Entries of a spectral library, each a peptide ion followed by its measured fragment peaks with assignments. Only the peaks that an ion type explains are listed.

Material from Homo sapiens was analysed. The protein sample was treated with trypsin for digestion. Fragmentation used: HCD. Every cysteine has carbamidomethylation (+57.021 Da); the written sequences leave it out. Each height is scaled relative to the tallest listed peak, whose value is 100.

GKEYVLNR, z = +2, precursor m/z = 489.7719
[
102.055(5) <E immonium>
136.075(2) <Y immonium>
169.097(14) <b2-NH3+>
175.119(22) <y1+>
186.124(58) <b2+>
272.136(8) <y2-NH3+>
289.161(6) <y2+>
293.113(5) <int. EY>
297.156(16) <b3-H2O+>
315.166(23) <b3+>
385.217(5) <y3-NH3+>
402.246(25) <y3+>
452.256(30) <y7-H2O++>
461.260(6) <y7++>
478.228(5) <b4+>
501.314(37) <y4+>
664.377(77) <y5+>
775.407(12) <y6-H2O+>
793.419(100) <y6+>
903.495(6) <y7-H2O+>
904.503(6) <y7-H2O+ 13C>
]
Reliability: 99%